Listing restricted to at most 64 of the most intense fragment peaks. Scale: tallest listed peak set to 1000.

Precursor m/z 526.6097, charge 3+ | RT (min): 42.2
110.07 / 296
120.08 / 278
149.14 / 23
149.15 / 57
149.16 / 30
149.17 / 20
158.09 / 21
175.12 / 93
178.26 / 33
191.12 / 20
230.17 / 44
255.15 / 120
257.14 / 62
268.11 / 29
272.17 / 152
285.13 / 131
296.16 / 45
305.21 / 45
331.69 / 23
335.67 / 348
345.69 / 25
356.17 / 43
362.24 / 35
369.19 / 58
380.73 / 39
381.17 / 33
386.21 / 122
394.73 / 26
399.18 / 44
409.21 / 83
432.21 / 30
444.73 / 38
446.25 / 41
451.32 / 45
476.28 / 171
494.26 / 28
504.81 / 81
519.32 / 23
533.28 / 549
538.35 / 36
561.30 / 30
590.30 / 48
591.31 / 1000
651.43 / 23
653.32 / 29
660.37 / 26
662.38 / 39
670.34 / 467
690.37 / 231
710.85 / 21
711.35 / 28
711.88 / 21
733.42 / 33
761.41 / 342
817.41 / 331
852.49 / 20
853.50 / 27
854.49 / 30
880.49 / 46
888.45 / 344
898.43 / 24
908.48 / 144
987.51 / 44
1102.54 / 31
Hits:
- [+304.2071]-GNDVAFHFNPR, probability 99%
Elemental formula: C65[13C]7H105N19[15N]2O19; Theoretical neutral mass: 1576.8071 Da; Error: +0.1 ppm; Matched intensity: 86%; Bond coverage: 10 of 10; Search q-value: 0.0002; Species: Mus musculus; Observed mass: 1576.807 Da; Order taken from the database: none
Marked peaks:
110.07: Imm-H
120.08: Imm-F
158.09: y1-17
175.12: y1
255.15: y2-17
257.14: int(FH-28)
272.17: y2
285.13: int(FH)
305.21: cleaved tag
335.67: y5^2
356.17: int(AFH)
362.24: b1
369.19: y3-17
386.21: y3
399.18: int(HFN)
409.21: y6^2
432.21: int(FHF)
444.73: y7^2
476.28: b2
494.26: y8^2
533.28: y4
591.31: b3
653.32: y5-17
662.38: a4
670.34: y5
690.37: b4
733.42: a5
761.41: b5
817.41: y6
880.49: a6
888.45: y7
908.48: b6
987.51: y8
1102.54: y9

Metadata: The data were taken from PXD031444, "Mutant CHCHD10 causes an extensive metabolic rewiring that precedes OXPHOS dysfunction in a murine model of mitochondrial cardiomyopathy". Taxon: Mus musculus. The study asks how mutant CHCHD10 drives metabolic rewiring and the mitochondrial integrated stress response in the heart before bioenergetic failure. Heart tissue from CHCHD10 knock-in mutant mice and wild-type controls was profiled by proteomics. Sample conditions: material: heart. Proteins were cut into peptides with trypsin. Fragmentation was carried out by HCD, with Orbitrap Fusion Lumos as the instrument.